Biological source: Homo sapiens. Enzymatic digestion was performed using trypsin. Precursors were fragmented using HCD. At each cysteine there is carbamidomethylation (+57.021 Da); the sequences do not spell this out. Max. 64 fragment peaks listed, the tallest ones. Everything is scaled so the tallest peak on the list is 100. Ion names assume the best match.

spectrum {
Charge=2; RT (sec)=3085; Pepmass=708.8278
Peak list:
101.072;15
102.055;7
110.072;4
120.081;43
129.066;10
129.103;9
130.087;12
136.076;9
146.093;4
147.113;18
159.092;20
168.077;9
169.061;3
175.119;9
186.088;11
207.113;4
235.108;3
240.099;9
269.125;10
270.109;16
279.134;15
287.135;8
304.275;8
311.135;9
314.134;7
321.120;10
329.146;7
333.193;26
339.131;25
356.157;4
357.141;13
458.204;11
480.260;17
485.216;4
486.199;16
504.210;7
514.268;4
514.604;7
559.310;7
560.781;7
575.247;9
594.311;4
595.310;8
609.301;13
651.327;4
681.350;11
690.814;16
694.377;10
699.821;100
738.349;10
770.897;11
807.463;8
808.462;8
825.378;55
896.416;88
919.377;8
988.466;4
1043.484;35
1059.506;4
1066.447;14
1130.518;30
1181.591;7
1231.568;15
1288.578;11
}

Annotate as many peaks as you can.
a1 at 101.072, imm. E at 102.055, imm. F at 120.081, y1-H2O at 129.103, y1-NH3 at 130.087, y1 at 147.113, imm. W at 159.092, b2-H2O at 168.077, b2-NH3 at 169.061, b2 at 186.088, internal SF-CO at 207.113, internal SF at 235.108, b3-H2O at 269.125, b3-NH3 at 270.109, b3 at 287.135, y2 at 333.193, b4-H2O at 356.157, b4-NH3 at 357.141, y3 at 480.260, b5-NH3 at 504.210, b6-NH3 at 575.247, y4 at 609.301, parent-H2O²⁺ at 699.821, y5 at 738.349, y6 at 825.378, y7 at 896.416, b9-H2O at 919.377, y8 at 1043.484, b10-H2O at 1066.447, y9 at 1130.518, y10 at 1231.568, y11 at 1288.578

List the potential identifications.
QGTSFASEEFWK (confidence 99%)